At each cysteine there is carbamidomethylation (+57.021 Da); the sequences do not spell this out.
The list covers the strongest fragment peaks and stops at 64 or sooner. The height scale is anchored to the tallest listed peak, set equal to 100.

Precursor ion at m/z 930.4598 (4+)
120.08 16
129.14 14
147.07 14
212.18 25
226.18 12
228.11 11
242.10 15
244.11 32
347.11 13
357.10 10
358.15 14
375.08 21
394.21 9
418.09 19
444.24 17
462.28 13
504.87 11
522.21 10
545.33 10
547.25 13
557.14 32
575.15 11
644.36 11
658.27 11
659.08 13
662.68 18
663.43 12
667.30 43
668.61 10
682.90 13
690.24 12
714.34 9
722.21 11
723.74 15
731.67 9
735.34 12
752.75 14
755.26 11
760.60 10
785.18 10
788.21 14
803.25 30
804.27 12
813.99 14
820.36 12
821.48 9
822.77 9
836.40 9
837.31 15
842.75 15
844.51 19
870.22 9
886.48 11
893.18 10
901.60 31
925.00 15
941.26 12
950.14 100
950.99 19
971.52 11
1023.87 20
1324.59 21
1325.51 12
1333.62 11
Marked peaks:
ion	m/z
y1	147.07
y2	244.11
y3	358.15
y6	755.26
y7	870.22
y8	971.52
y11	1324.59
y14²⁺	844.51
y16²⁺	950.14
y17²⁺	1023.87
y17³⁺	682.90
b4	418.09
b6	644.36
b12	1333.62
b12²⁺	667.30
b13²⁺	723.74
b15²⁺	837.31
y1-H2O	129.14
y2-H2O	226.18
b8 or y15²⁺	901.60
F immonium	120.08
y11 iso1	1325.51
Peptide call: SSNEILKETDTDIQVFPNYSIPQKTDSYFNPK
Probability: 0.99
Could also be: n/a
Formula: C166H252N40O57; Monoisotopic mass: 3717.8050 Da; Error: +1.4 ppm; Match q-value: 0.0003; Organism: Mus musculus

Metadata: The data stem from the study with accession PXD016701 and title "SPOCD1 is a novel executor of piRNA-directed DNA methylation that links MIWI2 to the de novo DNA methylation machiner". The specimen is from Mus musculus. Sample conditions: material: foetal testis; time: embryonic day 16.5; genotype: Spocd1 HA-tagged (Spocd1HA/+); treatment: benzonase; extract: anti-HA immunoprecipitation. The peptides come from proteins digested with trypsin. Data were collected with HCD fragmentation on Orbitrap Fusion Lumos. Expect fragment mass errors of up to 0.5 m/z.